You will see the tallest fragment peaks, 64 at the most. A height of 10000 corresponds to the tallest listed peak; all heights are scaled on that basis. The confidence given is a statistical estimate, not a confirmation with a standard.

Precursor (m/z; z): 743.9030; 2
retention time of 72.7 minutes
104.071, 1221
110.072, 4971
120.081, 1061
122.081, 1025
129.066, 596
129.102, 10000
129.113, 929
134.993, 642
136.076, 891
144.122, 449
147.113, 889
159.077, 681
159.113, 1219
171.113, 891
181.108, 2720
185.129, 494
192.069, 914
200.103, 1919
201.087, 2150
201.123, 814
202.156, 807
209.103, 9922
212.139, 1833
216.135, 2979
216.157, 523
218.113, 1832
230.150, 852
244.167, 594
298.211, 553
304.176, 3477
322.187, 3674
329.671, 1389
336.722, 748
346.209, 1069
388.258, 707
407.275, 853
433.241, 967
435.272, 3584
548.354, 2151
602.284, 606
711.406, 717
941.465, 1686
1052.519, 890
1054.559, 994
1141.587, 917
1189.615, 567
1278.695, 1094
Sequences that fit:
  HALIIYDDLSKQA | high
Mass error: +5.8 ppm; Explained intensity: 63%; Backbone bonds with an ion: 8 of 12; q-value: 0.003; Organism: Desulfovibrio ferrophilus; Neutral mass: 1485.791 Da; Termini: one end was not made by the enzyme; Stretches of unproven order: H1-A2, Y6-D8, Q12-A13
Labelled peaks:
104.071, 1221 ?
110.072, 4971 imm H
120.081, 1061 ?
122.081, 1025 ?
129.066, 596 ?
129.102, 10000 ?
129.113, 929 ?
134.993, 642 ?
136.076, 891 imm Y
144.122, 449 ?
147.113, 889 ?
159.077, 681 ?
159.113, 1219 ?
171.113, 891 ?
181.108, 2720 a(2)
185.129, 494 internal AL
192.069, 914 ?
200.103, 1919 y(2)-H2O
201.087, 2150 y(2)-NH3
201.123, 814 internal LS
202.156, 807 ?
209.103, 9922 b(2)
212.139, 1833 ?
216.135, 2979 internal SK
216.157, 523 ?
218.113, 1832 y(2)
230.150, 852 ?
244.167, 594 ?
298.211, 553 internal ALI
304.176, 3477 b(3)-H2O
322.187, 3674 b(3)
329.671, 1389 ?
336.722, 748 ?
346.209, 1069 y(3)
388.258, 707 ?
407.275, 853 a(4)
433.241, 967 y(4)
435.272, 3584 b(4)
548.354, 2151 b(5)
602.284, 606 ?
711.406, 717 ?
941.465, 1686 b(8)
1052.519, 890 y(9)
1054.559, 994 b(9)
1141.587, 917 b(10)
1189.615, 567 ?
1278.695, 1094 y(11)

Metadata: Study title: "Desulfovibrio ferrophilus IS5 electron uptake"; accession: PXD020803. The sample is from Desulfovibrio ferrophilus. Recorded for this sample: strain: IS5; material: whole cells. The proteins had been digested by trypsin. The peptides were measured on Q Exactive HF.